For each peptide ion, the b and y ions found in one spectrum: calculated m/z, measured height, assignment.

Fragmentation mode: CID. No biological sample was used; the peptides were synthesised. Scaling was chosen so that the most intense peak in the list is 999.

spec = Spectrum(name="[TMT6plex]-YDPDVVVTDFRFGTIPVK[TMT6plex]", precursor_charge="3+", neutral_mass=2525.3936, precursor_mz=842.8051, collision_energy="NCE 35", mz=np.array([343.24, 376.28, 393.23, 475.34, 508.26, 572.40, 573.86, 647.40, 685.48, 704.91, 720.34, 755.43, 768.90, 786.53, 804.97, 819.41, 854.50, 870.94, 904.04, 918.48, 921.47, 961.55, 978.01, 990.62, 1010.08, 1017.55, 1026.54, 1067.59, 1076.07, 1118.59, 1146.72, 1233.62, 1293.79, 1509.86]), relInt=np.array([20, 90, 30, 10, 330, 160, 50, 999, 30, 20, 120, 30, 40, 40, 50, 60, 30, 20, 100, 50, 40, 10, 40, 50, 260, 40, 20, 50, 40, 20, 20, 310, 10, 10]), ann=["y4^2", "y1", "b1", "y2", "b2", "y3", "y8^2", "y9^2", "y4", "y10^2", "b4", "y11^2", "b11^2", "y5", "y12^2", "b5", "y13^2", "b13^2", "y14^2", "b6", "b14^2", "y15^2", "b15^2", "y7", "y16^2", "b7", "b16^2", "y17^2", "b17^2", "b8", "y8", "b9", "y9", "y11"])

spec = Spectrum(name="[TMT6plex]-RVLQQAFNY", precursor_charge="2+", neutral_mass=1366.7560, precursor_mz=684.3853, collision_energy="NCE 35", mz=np.array([296.12, 363.74, 386.27, 427.77, 443.19, 463.29, 485.34, 514.23, 536.83, 593.85, 598.42, 642.29, 726.48, 770.35, 854.54, 883.43, 925.58, 1072.65, 1186.69]), relInt=np.array([60, 30, 70, 180, 50, 240, 20, 20, 470, 999, 90, 20, 120, 20, 100, 10, 190, 210, 30]), ann=["y2", "b4^2", "b1", "b5^2", "y3", "b6^2", "b2", "y4", "b7^2", "b8^2", "b3", "y5", "b4", "y6", "b5", "y7", "b6", "b7", "b8"])

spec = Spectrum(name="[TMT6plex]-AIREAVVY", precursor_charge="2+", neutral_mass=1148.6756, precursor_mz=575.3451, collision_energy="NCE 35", mz=np.array([182.08, 281.15, 301.21, 350.22, 385.74, 414.29, 425.25, 435.27, 484.81, 736.40, 770.47, 849.48, 869.54, 968.61]), relInt=np.array([40, 60, 40, 70, 130, 40, 10, 370, 999, 20, 30, 30, 160, 90]), ann=["y1", "y2", "b1", "b4^2", "b5^2", "b2", "y7^2", "b6^2", "b7^2", "y6", "b5", "y7", "b6", "b7"])

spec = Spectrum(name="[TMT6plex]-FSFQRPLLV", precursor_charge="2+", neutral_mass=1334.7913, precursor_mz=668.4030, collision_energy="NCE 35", mz=np.array([231.17, 344.25, 377.24, 441.31, 448.25, 464.27, 480.29, 496.78, 553.32, 597.41, 609.86, 611.34, 725.47, 739.40, 872.54, 895.50, 959.57, 992.55, 1105.64]), relInt=np.array([68, 45, 136, 102, 454, 170, 45, 68, 454, 91, 999, 340, 102, 193, 170, 148, 375, 45, 57]), ann=["y2", "y3", "b1", "y4", "b5^2", "b2", "y8^2", "b6^2", "b7^2", "y5", "b8^2", "b3", "y6", "b4", "y7", "b5", "y8", "b6", "b7"])